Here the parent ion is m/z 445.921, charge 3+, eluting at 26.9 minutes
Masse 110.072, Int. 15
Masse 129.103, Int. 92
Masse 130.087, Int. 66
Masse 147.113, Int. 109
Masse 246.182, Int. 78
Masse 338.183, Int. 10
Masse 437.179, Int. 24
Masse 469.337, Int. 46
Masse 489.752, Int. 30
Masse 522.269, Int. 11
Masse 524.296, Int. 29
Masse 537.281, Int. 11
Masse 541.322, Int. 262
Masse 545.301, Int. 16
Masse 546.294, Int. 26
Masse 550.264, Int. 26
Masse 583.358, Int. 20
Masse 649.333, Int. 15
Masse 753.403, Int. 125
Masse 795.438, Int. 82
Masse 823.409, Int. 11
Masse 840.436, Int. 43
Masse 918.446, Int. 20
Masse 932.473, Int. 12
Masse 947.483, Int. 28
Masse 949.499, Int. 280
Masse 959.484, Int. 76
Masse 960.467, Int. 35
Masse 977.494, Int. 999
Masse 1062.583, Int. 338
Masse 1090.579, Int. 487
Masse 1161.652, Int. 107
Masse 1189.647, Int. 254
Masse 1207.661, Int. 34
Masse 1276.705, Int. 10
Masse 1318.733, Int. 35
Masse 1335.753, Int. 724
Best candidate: RLRDPDSHIVK - 99%
Mods: none | Molecular formula: C57H98N20O17 | Monoisotopic mass: 1334.7419 Da | Explained intensity: 94% | Bond coverage: 6 of 10 | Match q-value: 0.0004 | Precursor neutral mass: 1334.741 Da | Order taken from the database: R1-D4, P5-D6
Ion assignments:
Masse 110.072, Int. 15 Imm-H
Masse 129.103, Int. 92 y1-H2O
Masse 130.087, Int. 66 y1-NH3
Masse 147.113, Int. 109 y1
Masse 246.182, Int. 78 y2
Masse 338.183, Int. 10 int(SHI)
Masse 437.179, Int. 24 int(PDSH)
Masse 469.337, Int. 46 n/a
Masse 489.752, Int. 30 n/a
Masse 522.269, Int. 11 n/a
Masse 524.296, Int. 29 b4-NH3
Masse 537.281, Int. 11 b9-NH3 2+
Masse 541.322, Int. 262 b4
Masse 545.301, Int. 16 n/a
Masse 546.294, Int. 26 n/a
Masse 550.264, Int. 26 int(PDSHI)
Masse 583.358, Int. 20 y5
Masse 649.333, Int. 15 int(PDSHIV)
Masse 753.403, Int. 125 b6
Masse 795.438, Int. 82 y7
Masse 823.409, Int. 11 b7-NH3
Masse 840.436, Int. 43 b7
Masse 918.446, Int. 20 n/a
Masse 932.473, Int. 12 n/a
Masse 947.483, Int. 28 n/a
Masse 949.499, Int. 280 a8
Masse 959.484, Int. 76 b8-H2O
Masse 960.467, Int. 35 b8-NH3
Masse 977.494, Int. 999 b8
Masse 1062.583, Int. 338 a9
Masse 1090.579, Int. 487 b9
Masse 1161.652, Int. 107 a10
Masse 1189.647, Int. 254 b10
Masse 1207.661, Int. 34 n/a
Masse 1276.705, Int. 10 n/a
Masse 1318.733, Int. 35 n/a
Masse 1335.753, Int. 724 prec

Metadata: The sample analysed here came from Homo sapiens. Experimental condition: strain: ECN90 beta-cell line; material: pancreatic beta cells; treatment: interferon-alpha; fraction: even HPLC fractions pool. No protease step here; the peptides were measured undigested. MS used: Q Exactive HF.